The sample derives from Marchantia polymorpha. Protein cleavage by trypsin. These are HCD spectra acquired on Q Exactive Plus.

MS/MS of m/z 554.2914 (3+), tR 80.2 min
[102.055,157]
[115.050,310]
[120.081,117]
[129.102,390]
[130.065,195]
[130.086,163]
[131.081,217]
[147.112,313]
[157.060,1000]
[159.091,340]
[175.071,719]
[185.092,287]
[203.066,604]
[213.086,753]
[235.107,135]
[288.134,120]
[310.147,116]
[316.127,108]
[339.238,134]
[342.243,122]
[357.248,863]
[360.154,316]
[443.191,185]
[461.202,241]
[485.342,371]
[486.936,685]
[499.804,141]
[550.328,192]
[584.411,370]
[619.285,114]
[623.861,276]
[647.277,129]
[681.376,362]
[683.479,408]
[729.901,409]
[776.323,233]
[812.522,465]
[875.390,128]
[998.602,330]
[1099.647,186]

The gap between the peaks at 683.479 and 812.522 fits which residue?
The spacing comes out at 129.043. That corresponds to glutamate (E), residue mass 129.043.

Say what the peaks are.
- y3, 357.248
- int(DP), 213.086
- a2, 175.071
- y12 3+, 486.936
- b2, 203.066
- y7, 812.522
- y12 2+, 729.901
- y6, 683.479
- y1-H2O, 129.102
- y4, 485.342
- y5, 584.411
- y11 2+, 681.376
- imm W, 159.091
- y8, 998.602
- int(PDF), 360.154
- y1, 147.112
- int(DP-CO), 185.092
- y10 2+, 623.861
- int(PDFT), 461.202
- int(PDFTWE), 776.323
- y9 2+, 550.328
- y9, 1099.647
- y1-NH3, 130.086
- imm E, 102.055
- y8 2+, 499.804
- y3-H2O, 339.238
- int(PDFTW), 647.277
- y6 2+, 342.243
- int(TW), 288.134
- imm F, 120.081
- int(WE), 316.127

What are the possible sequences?
SDPDFTWEVVKPLK [99%]